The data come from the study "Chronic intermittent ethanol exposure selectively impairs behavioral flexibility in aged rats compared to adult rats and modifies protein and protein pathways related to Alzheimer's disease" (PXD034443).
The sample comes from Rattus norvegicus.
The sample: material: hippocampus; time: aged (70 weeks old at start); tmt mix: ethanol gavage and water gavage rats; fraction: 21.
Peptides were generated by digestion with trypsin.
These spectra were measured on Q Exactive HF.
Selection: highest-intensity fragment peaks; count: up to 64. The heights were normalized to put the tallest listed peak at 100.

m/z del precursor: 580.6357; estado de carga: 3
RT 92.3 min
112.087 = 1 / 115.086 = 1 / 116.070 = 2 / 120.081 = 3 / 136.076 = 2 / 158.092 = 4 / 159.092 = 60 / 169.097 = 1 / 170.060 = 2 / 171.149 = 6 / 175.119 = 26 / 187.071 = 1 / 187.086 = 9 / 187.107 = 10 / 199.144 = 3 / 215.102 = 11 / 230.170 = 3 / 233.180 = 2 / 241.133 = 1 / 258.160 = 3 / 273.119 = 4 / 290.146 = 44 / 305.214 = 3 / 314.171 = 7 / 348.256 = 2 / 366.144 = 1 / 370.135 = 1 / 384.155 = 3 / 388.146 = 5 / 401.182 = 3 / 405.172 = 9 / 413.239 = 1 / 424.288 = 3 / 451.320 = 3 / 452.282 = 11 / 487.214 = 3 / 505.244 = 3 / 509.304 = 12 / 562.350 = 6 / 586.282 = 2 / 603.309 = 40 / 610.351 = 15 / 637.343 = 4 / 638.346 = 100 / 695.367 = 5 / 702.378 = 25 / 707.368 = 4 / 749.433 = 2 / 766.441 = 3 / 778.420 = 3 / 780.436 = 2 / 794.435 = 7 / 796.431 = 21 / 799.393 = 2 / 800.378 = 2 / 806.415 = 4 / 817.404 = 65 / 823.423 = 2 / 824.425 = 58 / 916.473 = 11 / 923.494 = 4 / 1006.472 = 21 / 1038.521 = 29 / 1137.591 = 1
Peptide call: (tmtpro)-FGEWVDVVVDDR [near certain]
Molecular formula: C73[13C]7H119N17[15N]2O24; Intensity explained: 86%; Bond coverage: 10 of 11; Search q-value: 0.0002; Source protein: Calpain-5 (Capn5, Q8R4C0); Residues: 128-139; Measured neutral mass: 1738.885 Da; Residues the ladder does not order: none
Assigned peaks:
  175.12 y1
  290.15 y2
  405.17 y3
  603.31 y5
  702.38 y6
  817.40 y7
  916.47 y8
  452.28 b1
  509.30 b2
  638.35 b3
  824.43 b4
  923.49 b5
  1038.52 b6
  1137.59 b7
  158.09 y1-17
  273.12 y2-17
  388.15 y3-17
  487.21 y4-17
  586.28 y5-17
  799.39 y7-18
  800.38 y7-17
  806.42 b4-18
  424.29 a1
  610.35 a3
  796.43 a4
  171.15 int(VV-28)
  187.07 int(GE)
  187.11 int(VD-28)
  199.14 int(VV)
  215.10 int(VD)
  314.17 int(VDV)
  401.18 int(WVD)
  413.24 int(VDVV)
  112.09 Imm-R-17
  120.08 Imm-F
  159.09 Imm-W
  305.21 whole tag